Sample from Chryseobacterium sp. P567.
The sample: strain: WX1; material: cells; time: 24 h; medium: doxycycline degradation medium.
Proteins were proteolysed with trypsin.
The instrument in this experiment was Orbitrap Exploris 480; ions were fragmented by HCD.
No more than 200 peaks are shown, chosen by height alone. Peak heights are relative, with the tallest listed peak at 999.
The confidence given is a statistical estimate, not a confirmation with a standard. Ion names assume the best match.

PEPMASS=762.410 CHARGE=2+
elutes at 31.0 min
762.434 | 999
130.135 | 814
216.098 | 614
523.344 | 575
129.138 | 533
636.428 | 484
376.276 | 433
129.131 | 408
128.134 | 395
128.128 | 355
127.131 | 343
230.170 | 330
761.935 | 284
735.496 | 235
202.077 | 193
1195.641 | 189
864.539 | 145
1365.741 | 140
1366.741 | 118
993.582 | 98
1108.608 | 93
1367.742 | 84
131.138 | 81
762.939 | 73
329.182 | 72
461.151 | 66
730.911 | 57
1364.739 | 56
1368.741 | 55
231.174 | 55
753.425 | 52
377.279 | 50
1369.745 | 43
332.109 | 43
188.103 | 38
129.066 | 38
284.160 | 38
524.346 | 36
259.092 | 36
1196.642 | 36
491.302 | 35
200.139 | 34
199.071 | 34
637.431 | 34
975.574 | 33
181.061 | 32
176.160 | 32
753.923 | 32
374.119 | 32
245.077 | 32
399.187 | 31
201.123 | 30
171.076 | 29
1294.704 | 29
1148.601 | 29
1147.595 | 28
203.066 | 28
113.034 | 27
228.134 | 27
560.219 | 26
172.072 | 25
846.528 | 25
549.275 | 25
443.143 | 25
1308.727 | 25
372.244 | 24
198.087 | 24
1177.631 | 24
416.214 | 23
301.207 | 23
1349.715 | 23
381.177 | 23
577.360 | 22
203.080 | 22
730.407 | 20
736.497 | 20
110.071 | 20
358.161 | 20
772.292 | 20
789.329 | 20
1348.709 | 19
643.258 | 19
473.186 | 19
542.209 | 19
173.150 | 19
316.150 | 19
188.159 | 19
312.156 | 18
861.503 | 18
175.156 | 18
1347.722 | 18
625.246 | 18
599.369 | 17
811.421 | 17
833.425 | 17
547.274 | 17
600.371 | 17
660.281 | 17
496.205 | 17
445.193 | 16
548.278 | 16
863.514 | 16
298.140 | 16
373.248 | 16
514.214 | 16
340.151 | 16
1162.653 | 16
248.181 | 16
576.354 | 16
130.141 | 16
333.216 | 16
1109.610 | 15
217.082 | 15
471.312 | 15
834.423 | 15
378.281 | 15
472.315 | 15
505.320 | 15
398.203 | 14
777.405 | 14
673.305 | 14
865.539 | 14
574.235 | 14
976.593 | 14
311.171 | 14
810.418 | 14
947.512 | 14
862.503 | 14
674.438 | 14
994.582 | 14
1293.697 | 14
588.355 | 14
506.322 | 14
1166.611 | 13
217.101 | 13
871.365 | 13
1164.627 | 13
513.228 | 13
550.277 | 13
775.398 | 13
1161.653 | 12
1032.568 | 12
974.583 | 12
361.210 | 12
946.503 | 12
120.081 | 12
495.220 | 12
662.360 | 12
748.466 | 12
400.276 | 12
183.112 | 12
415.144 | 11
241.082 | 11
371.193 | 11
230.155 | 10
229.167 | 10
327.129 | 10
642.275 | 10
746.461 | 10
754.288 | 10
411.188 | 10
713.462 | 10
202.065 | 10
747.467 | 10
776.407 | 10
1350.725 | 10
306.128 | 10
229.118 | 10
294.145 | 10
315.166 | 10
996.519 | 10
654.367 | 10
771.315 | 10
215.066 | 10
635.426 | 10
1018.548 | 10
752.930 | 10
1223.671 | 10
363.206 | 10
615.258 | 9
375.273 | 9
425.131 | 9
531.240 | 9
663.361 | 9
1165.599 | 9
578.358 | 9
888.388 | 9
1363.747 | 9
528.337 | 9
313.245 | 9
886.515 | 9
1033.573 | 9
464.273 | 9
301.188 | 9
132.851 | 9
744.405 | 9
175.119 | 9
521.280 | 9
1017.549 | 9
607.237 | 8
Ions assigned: y1 +K[TMT6plex] = 376.276; y2 +F = 523.344; y3 +I = 636.428; y4 +V = 735.496; y5 +E = 864.539; y6 +E = 993.582; y7 +D = 1108.608; y8 +S = 1195.641; y9 +I = 1308.727; b2 +TN = 216.098; b3 +I = 329.182; b4 +S = 416.214; b5 +D = 531.240; b6 +E = 660.281; b7 +E = 789.329; b8 +V = 888.388; y5-18 = 846.528; y6-18 = 975.574; y8-18 = 1177.631; b2-18 = 198.087; b2-17 = 199.071; b3-18 = 311.171; b3-17 = 312.156; b4-18 = 398.203; b4-17 = 399.187; b5-18 = 513.228; b5-17 = 514.214; b6-18 = 642.275; b6-17 = 643.258; b7-18 = 771.315; b7-17 = 772.292; b8-17 = 871.365; a2 = 188.103; a3 = 301.188; int IS-18 = 183.112; int NI-28 = 200.139; int IS = 201.123; int SD = 203.066; int DE-28 = 217.082; int NI = 228.134; int EV = 229.118; int EE-18 = 241.082; int DE = 245.077; int EE = 259.092; int ISD-18 = 298.140; int NIS = 315.166; int ISD = 316.150; int SDE = 332.109; int EEV-18 = 340.151; int EEV = 358.161; int DEE = 374.119; int ISDE = 445.193; int SDEE = 461.151; int DEEV = 473.186; Imm-F = 120.081; whole tag = 230.170; reporter ion = 127.131; reporter ion = 128.128; reporter ion = 128.134; reporter ion = 129.131; reporter ion = 129.138; reporter ion = 130.135; reporter ion = 130.141; reporter ion = 131.138; b2 iso1 = 217.101; whole tag iso1 = 231.174; y1 iso1 = 377.279; y1 iso2 = 378.281; y2 iso1 = 524.346; y3 iso1 = 637.431; y4 iso1 = 736.497; y5 iso1 = 865.539; y6 iso1 = 994.582; y7 iso1 = 1109.610; y8 iso1 = 1196.642
Plausible peptides:
* TNISDEEVIFK[TMT6plex] (very strong)
Monoisotopic mass: 1522.8082 Da
Bond coverage: 9 of 10
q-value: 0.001
Measured neutral mass: 1522.805 Da